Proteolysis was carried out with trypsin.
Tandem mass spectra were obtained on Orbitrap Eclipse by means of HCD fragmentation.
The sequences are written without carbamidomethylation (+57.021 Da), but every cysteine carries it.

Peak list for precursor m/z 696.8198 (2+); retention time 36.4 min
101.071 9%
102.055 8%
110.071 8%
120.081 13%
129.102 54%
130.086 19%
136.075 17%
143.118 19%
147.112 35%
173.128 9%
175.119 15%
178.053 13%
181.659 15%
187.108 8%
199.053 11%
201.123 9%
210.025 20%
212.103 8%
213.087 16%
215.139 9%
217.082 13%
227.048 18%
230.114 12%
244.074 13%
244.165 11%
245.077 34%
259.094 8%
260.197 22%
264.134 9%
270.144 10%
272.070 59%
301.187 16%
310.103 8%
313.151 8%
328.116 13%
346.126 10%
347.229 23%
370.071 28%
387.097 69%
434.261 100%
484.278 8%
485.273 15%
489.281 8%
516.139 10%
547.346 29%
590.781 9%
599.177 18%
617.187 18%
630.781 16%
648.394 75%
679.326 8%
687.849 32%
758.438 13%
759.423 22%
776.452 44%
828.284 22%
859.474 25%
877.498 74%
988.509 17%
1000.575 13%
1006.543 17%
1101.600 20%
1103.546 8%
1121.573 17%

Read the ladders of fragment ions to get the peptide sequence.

At charge 2+, a precursor m/z of 696.8198 gives a neutral mass of 1391.625 Da.

y ladder (C-terminus first), start = water + proton (19.018):
y1 147.112: +128.094 = K
y2 260.197: +113.085 = L/I
y3 347.229: +87.032 = S
y4 434.261: +87.032 = S
y5 547.346: +113.085 = L/I
y6 648.394: +101.048 = T
y7 776.452: +128.058 = Q
y8 877.498: +101.046 = T
y9 1006.543: +129.045 = E
y10 1121.573: +115.030 = D
Between the last y ion and the whole peptide (MH+): 271.06 = an unread stretch

The b ladder begins at 1.007 (a proton) and is read from the N-terminus:
b(n) 272.070: +271.063 = an unread stretch
b(n) 387.097: +115.027 = D
b(n) 516.139: +129.042 = E
b(n) 617.187: +101.048 = T

These steps get as far as [gap 271.063]DETQTLSSLK, leaving the gaps open. Each L may be isoleucine.

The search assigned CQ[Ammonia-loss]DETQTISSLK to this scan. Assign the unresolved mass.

C[Carbamidomethyl]Q[Ammonia-loss] weighs 271.063, for the gap of 271.063.
Its calculated mass is 1391.624 Da, and the precursor gives 1391.625.

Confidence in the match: probable, 90%
Interpreted peaks: 147.112 is y1 | 260.197 is y2 | 347.229 is y3 | 434.261 is y4 | 547.346 is y5 | 648.394 is y6 | 776.452 is y7 | 877.498 is y8 | 1006.543 is y9 | 1121.573 is y10 | 272.070 is b2 | 387.097 is b3 | 516.139 is b4 | 617.187 is b5 | 129.102 is y1-H2O | 130.086 is y1-NH3 | 758.438 is y7-H2O | 759.423 is y7-NH3 | 370.071 is b3-NH3 | 599.177 is b5-H2O | 828.284 is b7-H2O | 244.074 is a2 | 173.128 is int(IS-CO) | 201.123 is int(IS) | 212.103 is int(TQ-H2O) | 215.139 is int(TI) | 217.082 is int(DE-CO) | 230.114 is int(TQ) | 245.077 is int(DE) | 328.116 is int(DET-H2O) | 346.126 is int(DET) | 101.071 is immonium Q | 102.055 is immonium E